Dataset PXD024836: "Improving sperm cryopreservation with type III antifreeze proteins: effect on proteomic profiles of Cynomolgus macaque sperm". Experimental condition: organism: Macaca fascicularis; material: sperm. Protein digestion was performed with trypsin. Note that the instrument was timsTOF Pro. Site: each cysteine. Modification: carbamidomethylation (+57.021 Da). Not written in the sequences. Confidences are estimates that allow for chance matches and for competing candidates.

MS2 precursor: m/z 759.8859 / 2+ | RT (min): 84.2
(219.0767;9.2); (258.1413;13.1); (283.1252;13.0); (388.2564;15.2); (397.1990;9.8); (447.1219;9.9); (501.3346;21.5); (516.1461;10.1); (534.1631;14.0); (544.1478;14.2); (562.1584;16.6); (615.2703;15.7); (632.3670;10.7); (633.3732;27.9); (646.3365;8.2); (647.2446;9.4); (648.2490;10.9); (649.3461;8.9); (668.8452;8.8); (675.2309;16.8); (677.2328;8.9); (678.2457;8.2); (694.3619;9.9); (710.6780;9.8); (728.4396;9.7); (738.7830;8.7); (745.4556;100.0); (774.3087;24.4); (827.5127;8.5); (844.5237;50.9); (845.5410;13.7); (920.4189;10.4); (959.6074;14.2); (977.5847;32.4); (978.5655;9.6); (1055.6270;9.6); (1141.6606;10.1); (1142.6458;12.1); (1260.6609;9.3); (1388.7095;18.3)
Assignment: MDMSN[Ammonia-loss]IVLMLIQK (prob. 70%)
Observed mass: 1517.757 Da
Annotation: {"y6": 745.4556, "y7": 844.5237, "b7": 774.3087, "y4": 501.3346, "b5": 562.1584, "b5-H2O": 544.1478, "a5": 534.1631, "y2-NH3": 258.1413, "y10": 1141.6606, "y12^2+": 694.3619, "a2": 219.0767}